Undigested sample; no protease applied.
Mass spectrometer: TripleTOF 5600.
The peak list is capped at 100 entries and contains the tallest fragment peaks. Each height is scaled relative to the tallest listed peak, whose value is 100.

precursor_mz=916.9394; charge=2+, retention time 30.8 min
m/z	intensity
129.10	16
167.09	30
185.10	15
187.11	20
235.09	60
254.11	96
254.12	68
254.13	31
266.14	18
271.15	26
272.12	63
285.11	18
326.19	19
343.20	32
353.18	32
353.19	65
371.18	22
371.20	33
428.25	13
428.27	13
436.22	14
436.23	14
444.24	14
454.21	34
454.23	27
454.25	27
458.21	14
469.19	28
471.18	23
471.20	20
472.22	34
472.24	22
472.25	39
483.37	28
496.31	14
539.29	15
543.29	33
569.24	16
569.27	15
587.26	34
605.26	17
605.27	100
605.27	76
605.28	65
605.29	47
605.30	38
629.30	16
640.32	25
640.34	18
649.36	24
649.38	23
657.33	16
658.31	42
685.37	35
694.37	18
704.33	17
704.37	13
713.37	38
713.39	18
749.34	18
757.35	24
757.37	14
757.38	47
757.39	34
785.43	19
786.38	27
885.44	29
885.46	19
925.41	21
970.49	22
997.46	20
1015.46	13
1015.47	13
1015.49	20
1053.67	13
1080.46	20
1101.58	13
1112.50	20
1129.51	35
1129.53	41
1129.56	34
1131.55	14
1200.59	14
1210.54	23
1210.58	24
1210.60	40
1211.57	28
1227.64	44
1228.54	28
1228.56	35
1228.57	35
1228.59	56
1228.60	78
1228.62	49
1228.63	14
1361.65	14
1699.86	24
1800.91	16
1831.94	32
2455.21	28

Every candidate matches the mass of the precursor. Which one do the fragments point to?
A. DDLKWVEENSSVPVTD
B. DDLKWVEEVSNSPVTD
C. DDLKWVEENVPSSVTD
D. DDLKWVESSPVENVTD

The answer is C. Number of matched b and y ions: 9 for A, 7 for B, 11 for C and 6 for D.

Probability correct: 0.99
Assigned peaks: 235.09 -> y2; 444.24 -> a4; 454.23 -> b4-H2O; 472.24 -> b4; 587.26 -> y6-H2O; 605.27 -> y6; 640.32 -> b5-H2O; 658.31 -> b5; 704.33 -> y7; 757.39 -> b6; 997.46 -> b8-H2O; 1015.47 -> b8; 1112.50 -> b9-NH3; 1129.51 -> b9; 1200.59 -> a10; 1210.58 -> b10-H2O; 1211.57 -> b10-NH3; 1228.59 -> b10; 1361.65 -> y12; 1699.86 -> b15